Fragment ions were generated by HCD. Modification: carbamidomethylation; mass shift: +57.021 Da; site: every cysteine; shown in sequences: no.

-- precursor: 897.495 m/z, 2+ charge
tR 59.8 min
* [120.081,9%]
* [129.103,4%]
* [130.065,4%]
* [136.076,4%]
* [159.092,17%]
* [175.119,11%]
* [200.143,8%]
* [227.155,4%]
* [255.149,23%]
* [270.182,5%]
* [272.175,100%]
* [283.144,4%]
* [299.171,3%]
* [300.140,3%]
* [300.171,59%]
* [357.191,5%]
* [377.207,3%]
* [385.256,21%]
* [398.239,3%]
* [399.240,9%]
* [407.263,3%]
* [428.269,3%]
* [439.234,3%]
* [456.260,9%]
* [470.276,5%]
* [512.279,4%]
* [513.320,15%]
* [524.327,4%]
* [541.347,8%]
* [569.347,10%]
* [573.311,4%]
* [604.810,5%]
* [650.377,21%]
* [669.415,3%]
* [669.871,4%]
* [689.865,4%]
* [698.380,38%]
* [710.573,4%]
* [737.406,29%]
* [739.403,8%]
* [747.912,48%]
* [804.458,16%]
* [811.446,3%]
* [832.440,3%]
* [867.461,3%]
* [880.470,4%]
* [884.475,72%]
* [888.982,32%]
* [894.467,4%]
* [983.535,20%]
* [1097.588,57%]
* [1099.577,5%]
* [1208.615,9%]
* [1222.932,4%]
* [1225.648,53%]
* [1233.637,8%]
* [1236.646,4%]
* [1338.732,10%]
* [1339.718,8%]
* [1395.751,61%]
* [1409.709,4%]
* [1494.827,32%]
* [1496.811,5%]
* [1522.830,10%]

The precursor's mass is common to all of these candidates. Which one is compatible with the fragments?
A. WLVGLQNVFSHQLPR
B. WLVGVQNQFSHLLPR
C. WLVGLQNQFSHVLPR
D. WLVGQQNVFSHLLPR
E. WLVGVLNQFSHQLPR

(A)
The number of matched b and y ions is 23 for A, 15 for B, 20 for C, 15 for D and 19 for E.

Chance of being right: 0.99
Peak identities:
- 120.081: Imm-F
- 159.092: Imm-W
- 175.119: y1
- 255.149: y2-NH3
- 270.182: int. LVG
- 272.175: y2
- 299.171: int. GLQ
- 300.171: b2
- 385.256: y3
- 398.239: int. VGLQ
- 399.240: b3
- 428.269: a4
- 456.260: b4
- 513.320: y4
- 569.347: b5
- 604.810: y10-NH3++
- 650.377: y5
- 669.871: y11++
- 689.865: y12-NH3++
- 698.380: y12++
- 737.406: y6
- 739.403: y13-NH3++
- 747.912: y13++
- 804.458: y14++
- 811.446: b7
- 867.461: y7-NH3
- 884.475: y7
- 888.982: p-NH3++
- 983.535: y8
- 1097.588: y9
- 1208.615: y10-NH3
- 1225.648: y10
- 1338.732: y11
- 1395.751: y12
- 1494.827: y13
- 1522.830: b13